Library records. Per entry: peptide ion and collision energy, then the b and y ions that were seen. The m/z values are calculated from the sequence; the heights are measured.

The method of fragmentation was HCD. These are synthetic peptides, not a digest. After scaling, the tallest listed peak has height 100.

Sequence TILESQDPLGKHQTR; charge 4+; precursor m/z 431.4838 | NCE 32
- 175.119=13 "y1"
- 215.139=69 "b2"
- 271.146=14 "y4^2+"
- 276.167=7 "y2"
- 312.851=15 "y8^3+"
- 328.223=6 "b3"
- 335.193=4 "y5^2+"
- 363.704=26 "y6^2+"
- 404.225=22 "y3"
- 420.246=30 "y7^2+"
- 457.266=7 "b4"
- 468.772=100 "y8^2+"
- 526.286=20 "y9^2+"
- 541.284=46 "y4"
- 541.293=46 "y14^3+"
- 544.298=3 "b5"
- 633.831=28 "y11^2+"
- 669.379=7 "y5"
- 698.352=11 "y12^2+"
- 726.401=46 "y6"
- 839.485=15 "y7"
- 936.537=18 "y8"
- 1051.564=7 "y9"

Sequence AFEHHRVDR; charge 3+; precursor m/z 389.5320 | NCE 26
- 175.119=30 "y1"
- 219.113=4 "b2"
- 341.691=24 "y5^2+"
- 410.220=44 "y6^2+"
- 474.742=100 "y7^2+"
- 548.276=56 "y8^2+"

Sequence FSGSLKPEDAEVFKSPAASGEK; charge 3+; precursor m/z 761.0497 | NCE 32
- 147.113=20 "y1"
- 333.177=10 "y3"
- 420.209=19 "y4"
- 492.245=14 "b5"
- 511.269=12 "y10^2+"
- 659.336=61 "y7"
- 746.368=100 "y8"
- 831.404=38 "y16^2+"
- 874.463=34 "y9"
- 895.452=16 "y17^2+"
- 895.952=15 "b17^2+"
- 961.463=12 "b9"
- 1021.531=47 "y10"
- 1120.600=18 "y11"
- 1161.542=17 "b11"
- 1260.611=17 "b12"

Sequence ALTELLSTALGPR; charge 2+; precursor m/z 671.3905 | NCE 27
- 185.128=58 "b2"
- 329.193=49 "y3"
- 528.303=39 "b5"
- 579.330=28 "y11^2+"
- 641.387=35 "b6"
- 701.394=86 "y7"
- 814.478=100 "y8"
- 927.562=76 "y9"
- 1056.605=31 "y10"
- 1157.652=26 "y11"

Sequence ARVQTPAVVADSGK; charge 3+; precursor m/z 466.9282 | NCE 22
- 147.113=1 "y1"
- 204.134=2 "y2"
- 228.140=3 "b4^2+"
- 278.664=11 "b5^2+"
- 288.653=22 "y6^2+"
- 291.166=9 "y3"
- 327.190=21 "b6^2+"
- 338.187=12 "y7^2+"
- 362.709=26 "b7^2+"
- 406.193=16 "y4"
- 412.243=27 "b8^2+"
- 422.232=61 "y9^2+"
- 455.272=13 "b4"
- 461.777=8 "b9^2+"
- 472.756=3 "y10^2+"
- 477.230=72 "y5"
- 497.296=1 "b10^2+"
- 556.320=55 "b5"
- 576.299=100 "y6"
- 675.367=49 "y7"
- 724.410=69 "b7"
- 746.404=19 "y8"
- 823.478=41 "b8"
- 843.457=21 "y9"
- 922.547=1 "b9"

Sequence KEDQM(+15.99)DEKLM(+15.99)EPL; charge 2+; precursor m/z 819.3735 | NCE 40
- 132.102=9 "y1"
- 229.155=100 "y2"
- 258.145=11 "b2"
- 373.172=13 "b3"
- 501.230=3 "b4"
- 567.261=4 "b9^2+"
- 648.266=2 "b5"
- 763.293=6 "b6"
- 892.335=6 "b7"
- 1020.430=3 "b8"

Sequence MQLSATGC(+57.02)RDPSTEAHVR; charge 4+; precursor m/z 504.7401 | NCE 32
- 175.119=16 "y1"
- 206.127=6 "y3^2+"
- 241.645=9 "y4^2+"
- 260.106=61 "b2"
- 274.187=8 "y2"
- 306.167=1 "y5^2+"
- 356.690=8 "y6^2+"
- 373.190=7 "b3"
- 411.246=17 "y3"
- 448.733=21 "y8^2+"
- 460.222=3 "b4"
- 462.218=7 "y12^3+"
- 482.283=26 "y4"
- 495.900=19 "y13^3+"
- 506.246=2 "y9^2+"
- 519.579=11 "y14^3+"
- 531.260=2 "b5"
- 548.590=13 "y15^3+"
- 560.747=2 "b10^2+"
- 584.297=5 "y10^2+"
- 586.285=10 "y16^3+"
- 611.326=18 "y5"
- 628.971=2 "y17^3+"
- 632.307=1 "b6"
- 664.312=12 "y11^2+"
- 692.823=68 "y12^2+"
- 712.374=18 "y6"
- 743.347=80 "y13^2+"
- 778.865=67 "y14^2+"
- 799.406=7 "y7"
- 822.381=100 "y15^2+"
- 878.923=3 "y16^2+"
- 896.458=20 "y8"
- 1011.485=2 "y9"